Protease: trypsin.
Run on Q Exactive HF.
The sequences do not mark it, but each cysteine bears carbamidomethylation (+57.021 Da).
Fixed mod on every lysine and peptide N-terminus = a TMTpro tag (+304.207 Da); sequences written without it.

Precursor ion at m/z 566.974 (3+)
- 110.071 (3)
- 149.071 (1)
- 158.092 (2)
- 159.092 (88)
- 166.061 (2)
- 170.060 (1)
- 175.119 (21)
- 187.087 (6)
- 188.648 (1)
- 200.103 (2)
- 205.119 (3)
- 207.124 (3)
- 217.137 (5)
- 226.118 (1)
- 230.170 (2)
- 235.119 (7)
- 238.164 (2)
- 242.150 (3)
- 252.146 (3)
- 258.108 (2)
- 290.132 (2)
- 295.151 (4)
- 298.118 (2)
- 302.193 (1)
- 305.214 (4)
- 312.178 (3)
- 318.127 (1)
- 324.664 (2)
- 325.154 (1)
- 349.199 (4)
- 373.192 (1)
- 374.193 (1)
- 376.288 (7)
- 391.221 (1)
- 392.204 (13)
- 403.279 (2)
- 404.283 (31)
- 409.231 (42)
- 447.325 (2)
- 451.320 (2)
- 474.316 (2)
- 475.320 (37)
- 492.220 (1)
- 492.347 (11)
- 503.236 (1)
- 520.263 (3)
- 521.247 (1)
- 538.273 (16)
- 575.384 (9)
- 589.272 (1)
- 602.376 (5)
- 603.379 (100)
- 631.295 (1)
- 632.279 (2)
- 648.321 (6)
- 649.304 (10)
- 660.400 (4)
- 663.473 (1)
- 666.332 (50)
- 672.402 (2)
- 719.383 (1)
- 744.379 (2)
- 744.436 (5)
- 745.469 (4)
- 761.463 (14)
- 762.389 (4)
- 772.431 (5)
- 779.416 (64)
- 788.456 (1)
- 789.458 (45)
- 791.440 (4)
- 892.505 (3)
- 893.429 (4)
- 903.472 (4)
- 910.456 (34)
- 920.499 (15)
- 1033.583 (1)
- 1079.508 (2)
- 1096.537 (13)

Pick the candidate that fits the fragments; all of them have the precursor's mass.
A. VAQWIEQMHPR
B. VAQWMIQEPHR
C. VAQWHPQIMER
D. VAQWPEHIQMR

VAQWMIQEPHR, option B.

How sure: confident
Fragment assignments: y1 175.119, y2 312.178, y3 409.231, y3^2 205.119, y4 538.273, y5 666.332, y6 779.416, y7 910.456, y8 1096.537, y10^2 648.321, b1 404.283, b2 475.320, b3 603.379, b4 789.458, b5 920.499, b6 1033.583, y1-17 158.092, y2-17 295.151, y3-18 391.221, y3-17 392.204, y4-18 520.263, y4-17 521.247, y5-17 649.304, y5-18^2 324.664, y5-17^2 325.154, y6-17 762.389, y7-17 893.429, y8-17 1079.508, b4-17 772.431, b5-17 903.472, a1 376.288, a2 447.325, a3 575.384, a4 761.463, a5 892.505, int AQ 200.103, int PH-28 207.124, int PH 235.119, int IQ 242.150, int QE 258.108, int WM-28 290.132, int WM 318.127, int MIQ 373.192, int QEPH 492.220, immonium H 110.071, immonium W 159.092, cleaved tag 305.214